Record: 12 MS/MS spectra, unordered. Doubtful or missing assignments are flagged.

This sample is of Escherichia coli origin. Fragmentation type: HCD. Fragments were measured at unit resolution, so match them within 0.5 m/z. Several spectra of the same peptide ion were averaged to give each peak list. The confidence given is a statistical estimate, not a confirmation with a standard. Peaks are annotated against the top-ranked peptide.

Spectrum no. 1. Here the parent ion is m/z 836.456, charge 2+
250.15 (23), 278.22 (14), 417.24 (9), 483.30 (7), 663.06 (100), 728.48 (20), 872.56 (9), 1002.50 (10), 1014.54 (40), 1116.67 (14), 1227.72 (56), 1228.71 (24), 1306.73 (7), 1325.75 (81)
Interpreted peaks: y6 = 728.48 | y11 = 1227.72 | y12 2+ +P = 663.06 | y12-H2O = 1306.73 | a4 = 417.24 | y11 isotope = 1228.71
Peptide: YLAPITGNNYELGL(+6)K
Conf.: 0.60

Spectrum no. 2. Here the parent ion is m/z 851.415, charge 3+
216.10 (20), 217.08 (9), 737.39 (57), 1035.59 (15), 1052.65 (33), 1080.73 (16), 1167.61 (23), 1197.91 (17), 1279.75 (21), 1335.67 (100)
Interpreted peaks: y7 = 737.39 | y10 +ETI = 1080.73 | y11 +S = 1167.61 | y13 +PA = 1335.67 | b2 +TN = 216.10
Peptide: TNVSDDMLNNIPASETISAAGIYR
Conf.: 0.60

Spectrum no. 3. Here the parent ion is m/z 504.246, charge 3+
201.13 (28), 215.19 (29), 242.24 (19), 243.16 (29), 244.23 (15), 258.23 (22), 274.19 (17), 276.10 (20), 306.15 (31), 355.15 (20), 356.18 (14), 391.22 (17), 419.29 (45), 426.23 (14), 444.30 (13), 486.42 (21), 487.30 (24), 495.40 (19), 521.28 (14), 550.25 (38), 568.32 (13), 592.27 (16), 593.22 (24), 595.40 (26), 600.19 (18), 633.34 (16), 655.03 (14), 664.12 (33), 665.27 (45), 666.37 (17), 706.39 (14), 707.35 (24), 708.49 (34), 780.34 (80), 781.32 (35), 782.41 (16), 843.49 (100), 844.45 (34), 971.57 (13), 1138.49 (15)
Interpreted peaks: y2 +MR = 306.15 | y3 +L = 419.29 | y4 +M = 550.25 | y5 +D = 665.27 | y6 +D = 780.34 | y10 = 1138.49 | b2 +SL = 201.13 | b5 +TAA = 444.30 | b4-H2O = 355.15 | b5-H2O = 426.23 | a3 = 274.19 | y5 isotope = 666.37 | y6 isotope = 781.32
Peptide: SLTAASSLDDMLMR
Conf.: 0.99
Calculated mass: 1509.7167 Da; Matched intensity: 38%; Organism: Escherichia coli

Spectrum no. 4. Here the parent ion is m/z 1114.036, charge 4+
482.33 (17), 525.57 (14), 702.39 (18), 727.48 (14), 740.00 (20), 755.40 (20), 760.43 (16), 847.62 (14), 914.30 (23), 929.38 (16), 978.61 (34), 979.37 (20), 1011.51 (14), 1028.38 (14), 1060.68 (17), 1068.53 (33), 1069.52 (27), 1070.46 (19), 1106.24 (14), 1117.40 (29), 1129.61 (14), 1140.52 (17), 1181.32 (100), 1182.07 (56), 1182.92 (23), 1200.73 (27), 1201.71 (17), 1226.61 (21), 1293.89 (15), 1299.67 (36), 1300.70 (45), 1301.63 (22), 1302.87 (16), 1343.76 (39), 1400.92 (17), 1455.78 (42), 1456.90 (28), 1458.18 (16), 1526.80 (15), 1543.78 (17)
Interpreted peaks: y9 = 1011.51 | y10 +G = 1068.53 | y12 +SA = 1226.61 | b4 = 482.33 | b7 +TGD = 755.40 | b17 2+ = 914.30 | b18 2+ +E = 978.61 | b20 2+ +YN = 1117.40 | b21 2+ +Q = 1181.32 | b23 2+ +PQ = 1293.89 | y6 or a7 = 727.48 | y10 isotope = 1069.52
Peptide: RVILTGDHITDSTSSQDEYNQPQVNISLDSAGGNIMSNFTK
Conf.: 0.90
Calculated mass: 4452.1140 Da; Matched intensity: 36%; Organism: Escherichia coli

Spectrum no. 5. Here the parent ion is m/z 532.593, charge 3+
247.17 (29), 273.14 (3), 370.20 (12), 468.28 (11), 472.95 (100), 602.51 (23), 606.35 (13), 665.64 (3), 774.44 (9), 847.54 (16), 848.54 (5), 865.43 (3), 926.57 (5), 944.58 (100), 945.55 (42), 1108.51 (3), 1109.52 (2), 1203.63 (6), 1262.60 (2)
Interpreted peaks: y7 = 847.54 | y8 +P = 944.58 | y8 2+ = 472.95 | y11 +SGD = 1203.63 | y11 2+ = 602.51 | y8-H2O = 926.57 | b2-H2O = 247.17 | y7 isotope = 848.54 | y8 isotope = 945.55
Peptide: YTAGSGDPL(+6)EHESVK
Conf.: 0.60

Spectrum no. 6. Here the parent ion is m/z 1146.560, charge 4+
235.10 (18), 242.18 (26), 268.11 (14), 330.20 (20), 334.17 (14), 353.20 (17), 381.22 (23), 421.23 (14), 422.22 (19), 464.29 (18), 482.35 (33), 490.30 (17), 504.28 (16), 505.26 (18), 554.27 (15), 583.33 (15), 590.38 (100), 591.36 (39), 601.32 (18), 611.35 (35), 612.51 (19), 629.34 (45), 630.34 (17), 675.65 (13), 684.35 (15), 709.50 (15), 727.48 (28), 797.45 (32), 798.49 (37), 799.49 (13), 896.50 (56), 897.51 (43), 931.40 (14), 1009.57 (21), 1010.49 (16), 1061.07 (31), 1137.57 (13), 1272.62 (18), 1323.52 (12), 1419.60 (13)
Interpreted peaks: y4 = 422.22 | y6 +PA = 590.38 | y7 +H = 727.48 | y8 +A = 798.49 | y9 +V = 897.51 | y12 +TC(cam)N = 1272.62 | y13 +F = 1419.60 | b4 = 381.22 | b5 +T = 482.35 | b6 +F = 629.34 | b8 +PA = 797.45 | b9 +V = 896.50 | b10 +L = 1009.57 | b10 2+ = 505.26 | b11 +Q = 1137.57 | y7-H2O = 709.50 | b5-H2O = 464.29 | b6-H2O = 611.35 | a4 = 353.20 | a6 = 601.32 | y6 isotope = 591.36 | b6-H2O isotope = 612.51 | b6 isotope = 630.34 | y8 isotope = 799.49 | b10 isotope = 1010.49
Peptide: SGVHTFPAVLQSSGLYSLSSMVTVPASSSGQTFTC(cam)NVAHPASSTK
Conf.: 0.90
Calculated mass: 4582.2108 Da; Matched intensity: 74%

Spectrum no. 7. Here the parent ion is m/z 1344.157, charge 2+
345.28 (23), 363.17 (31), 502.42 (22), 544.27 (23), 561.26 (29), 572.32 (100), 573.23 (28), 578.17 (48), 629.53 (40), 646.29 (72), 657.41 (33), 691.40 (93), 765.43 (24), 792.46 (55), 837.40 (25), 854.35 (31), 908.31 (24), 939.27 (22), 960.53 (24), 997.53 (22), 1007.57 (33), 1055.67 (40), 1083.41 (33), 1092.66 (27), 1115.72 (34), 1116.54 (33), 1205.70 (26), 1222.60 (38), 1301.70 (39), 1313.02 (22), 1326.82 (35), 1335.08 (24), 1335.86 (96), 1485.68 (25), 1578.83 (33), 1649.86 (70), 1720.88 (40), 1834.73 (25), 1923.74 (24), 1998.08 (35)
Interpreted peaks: y5 = 572.32 | y10 = 1115.72 | y12 +GE = 1301.70 | y14 +NY = 1578.83 | y15 +A = 1649.86 | y16 +A = 1720.88 | y19 2+ +IYL = 1055.67 | b5 = 578.17 | b6 +I = 691.40 | b7 +Y = 854.35 | y3-NH3 = 345.28 | y9-NH3 = 997.53 | b5-NH3 = 561.26 | b7-NH3 = 837.40 | b10-NH3 = 1092.66 | p-H2O 2+ = 1335.08 | y5 isotope = 573.23
Peptide: YDANNIYLAANYGETRNATPITNK
Conf.: 0.90
Calculated mass: 2686.2987 Da; Matched intensity: 47%; Organism: Escherichia coli

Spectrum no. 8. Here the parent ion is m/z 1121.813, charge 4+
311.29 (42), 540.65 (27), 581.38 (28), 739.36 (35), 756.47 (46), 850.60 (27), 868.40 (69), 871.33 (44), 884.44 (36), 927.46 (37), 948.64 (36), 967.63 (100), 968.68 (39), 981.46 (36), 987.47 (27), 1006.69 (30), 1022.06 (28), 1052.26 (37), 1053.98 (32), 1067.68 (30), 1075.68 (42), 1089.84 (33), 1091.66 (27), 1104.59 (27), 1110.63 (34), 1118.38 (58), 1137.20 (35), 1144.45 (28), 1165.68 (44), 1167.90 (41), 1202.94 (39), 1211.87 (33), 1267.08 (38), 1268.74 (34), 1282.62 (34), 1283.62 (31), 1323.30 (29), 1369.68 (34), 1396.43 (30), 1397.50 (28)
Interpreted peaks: y5 = 581.38 | y8 +SEA = 868.40 | y9 +V = 967.63 | y12 +SEV = 1282.62 | y13 +N = 1396.43 | b8 = 871.33 | b22 2+ = 1110.63 | b24 2+ +LA = 1202.94 | b25 2+ +Q = 1267.08 | b26 2+ +I = 1323.30 | y8-H2O = 850.60 | y21-H2O 2+ = 1067.68 | y9 isotope = 968.68 | y12 isotope = 1283.62 | y13 isotope = 1397.50
Peptide: SEDDPQAQELAALIADKGPQAALAQISGLDANSEVVSEAVTAYK
Conf.: 0.60

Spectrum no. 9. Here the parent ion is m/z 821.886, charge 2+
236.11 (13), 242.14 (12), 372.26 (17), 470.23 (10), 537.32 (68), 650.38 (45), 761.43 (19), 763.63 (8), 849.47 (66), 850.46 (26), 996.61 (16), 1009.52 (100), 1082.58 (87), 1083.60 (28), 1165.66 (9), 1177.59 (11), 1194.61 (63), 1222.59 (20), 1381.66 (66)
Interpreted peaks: y4 = 537.32 | y5 +L = 650.38 | y7 +QA = 849.47 | y8 +C(cam) = 1009.52 | y10 +NA = 1194.61 | b12 = 1381.66 | y3-H2O = 372.26 | y10-NH3 = 1177.59 | y13-H2O 2+ = 763.63 | y7 isotope = 850.46
Peptide: VYGENAC(cam)QALFQSR
Conf.: 0.90
Calculated mass: 1641.7569 Da; Matched intensity: 69%; Organism: Escherichia coli

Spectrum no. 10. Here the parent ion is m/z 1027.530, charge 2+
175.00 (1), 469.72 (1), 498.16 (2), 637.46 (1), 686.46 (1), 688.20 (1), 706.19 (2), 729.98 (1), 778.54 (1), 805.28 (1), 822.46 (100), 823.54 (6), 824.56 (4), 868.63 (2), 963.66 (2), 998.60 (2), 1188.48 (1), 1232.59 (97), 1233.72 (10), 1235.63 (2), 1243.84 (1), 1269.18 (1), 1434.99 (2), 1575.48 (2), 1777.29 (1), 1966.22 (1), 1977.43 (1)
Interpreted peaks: y7 = 822.46 | b12 = 1232.59 | y7 isotope = 823.54 | b12 isotope = 1233.72
Peptide: RN(deam)LAELPASAAHSHQHSVK
Conf.: 0.60

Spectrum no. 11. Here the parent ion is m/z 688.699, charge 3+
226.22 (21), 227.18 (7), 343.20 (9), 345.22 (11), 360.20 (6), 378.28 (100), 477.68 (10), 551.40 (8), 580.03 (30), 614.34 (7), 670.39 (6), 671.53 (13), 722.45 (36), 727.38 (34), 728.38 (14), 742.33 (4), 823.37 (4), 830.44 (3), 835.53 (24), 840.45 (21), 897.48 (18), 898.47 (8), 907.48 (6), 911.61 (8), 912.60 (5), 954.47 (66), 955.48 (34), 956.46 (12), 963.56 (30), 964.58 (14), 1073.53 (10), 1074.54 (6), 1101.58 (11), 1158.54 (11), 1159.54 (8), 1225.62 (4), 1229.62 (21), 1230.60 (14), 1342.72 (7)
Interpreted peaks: y6 = 722.45 | y7 +L = 835.53 | y9 +GA = 963.56 | b6 = 670.39 | b7 +G = 727.38 | b8 +L = 840.45 | b9 +G = 897.48 | b10 2+ +G = 477.68 | b11 +F = 1101.58 | b11 2+ = 551.40 | b12 +G = 1158.54 | b12 2+ = 580.03 | b13 +A = 1229.62 | b14 +L = 1342.72 | b8-NH3 = 823.37 | a2 = 226.22 | a11 = 1073.53 | b10 or y19 2+ = 954.47 | b7 isotope = 728.38 | b9 isotope = 898.47 | y9 isotope = 964.58 | b12 isotope = 1159.54 | b13 isotope = 1230.60
Peptide: RPEVMGGLGGFGALC(cam)AL(+6)PQK
Conf.: 0.90
Calculated mass: 2063.0752 Da; Matched intensity: 64%; Organism: Escherichia coli

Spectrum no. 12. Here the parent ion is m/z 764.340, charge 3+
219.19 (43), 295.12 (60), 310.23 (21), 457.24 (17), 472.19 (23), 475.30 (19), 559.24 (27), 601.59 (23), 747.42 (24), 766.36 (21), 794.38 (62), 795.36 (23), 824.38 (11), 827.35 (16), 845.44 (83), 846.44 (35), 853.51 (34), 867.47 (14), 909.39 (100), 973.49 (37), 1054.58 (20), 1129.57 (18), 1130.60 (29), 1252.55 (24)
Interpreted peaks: y8 = 794.38 | y9 +D = 909.39 | b2 +YM = 295.12 | b12-NH3 = 1252.55 | y8 isotope = 795.36
Peptide: YMLVDGQGNFGSIDGDSAAAM(ox)R
Conf.: 0.60